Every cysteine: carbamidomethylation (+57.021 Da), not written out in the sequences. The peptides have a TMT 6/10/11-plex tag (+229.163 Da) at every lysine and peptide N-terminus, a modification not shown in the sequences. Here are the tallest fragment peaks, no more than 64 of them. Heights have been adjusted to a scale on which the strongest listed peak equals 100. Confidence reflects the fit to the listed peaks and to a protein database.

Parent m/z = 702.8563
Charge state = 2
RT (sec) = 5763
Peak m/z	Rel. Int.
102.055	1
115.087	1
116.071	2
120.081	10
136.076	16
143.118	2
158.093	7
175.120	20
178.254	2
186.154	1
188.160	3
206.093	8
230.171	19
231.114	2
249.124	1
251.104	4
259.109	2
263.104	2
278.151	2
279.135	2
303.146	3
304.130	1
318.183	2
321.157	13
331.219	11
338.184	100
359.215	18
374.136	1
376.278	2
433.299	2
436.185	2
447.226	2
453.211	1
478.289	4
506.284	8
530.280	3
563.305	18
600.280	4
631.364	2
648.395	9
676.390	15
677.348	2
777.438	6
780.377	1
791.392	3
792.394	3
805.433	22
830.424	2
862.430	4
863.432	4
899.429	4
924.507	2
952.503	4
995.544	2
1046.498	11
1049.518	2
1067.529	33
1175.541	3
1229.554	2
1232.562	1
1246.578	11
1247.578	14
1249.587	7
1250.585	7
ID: EFGLEFDYR 0.99
PTMs: only the fixed ones | Precursor mass error: +4.0 ppm | Explained intensity: 76% | Backbone bonds with an ion: 8 of 8 | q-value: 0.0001 | Protein: Phenylalanine--tRNA ligase beta subunit (pheT, B8G0L9) | Protein positions: 633-641 | Measured neutral mass: 1403.698 Da
Labelled peaks: 102.055 -> imm(E); 120.081 -> imm(F); 136.076 -> imm(Y); 158.093 -> y1-17; 175.120 -> y1; 230.171 -> tag ion; 263.104 -> internal FD; 318.183 -> internal FGL; 321.157 -> y2-17; 331.219 -> a1; 338.184 -> y2; 359.215 -> b1; 436.185 -> y3-17; 447.226 -> internal FGLE; 453.211 -> y3; 478.289 -> a2; 506.284 -> b2; 563.305 -> b3; 600.280 -> y4; 648.395 -> a4; 676.390 -> b4; 777.438 -> a5; 805.433 -> b5; 899.429 -> y7; 924.507 -> a6; 952.503 -> b6; 1046.498 -> y8; 1049.518 -> b7-18; 1067.529 -> b7

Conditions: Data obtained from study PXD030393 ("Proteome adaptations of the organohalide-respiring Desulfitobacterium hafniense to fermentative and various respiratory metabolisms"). Origin (species): Desulfitobacterium hafniense DCB-2. Conditions of this sample: strain: DCB-2; material: cells; extract: OFF-Gel peptide fraction; fraction: 01. For digestion, trypsin was used. Mass spectrometer: Orbitrap Fusion Lumos. Fragmentation method: HCD.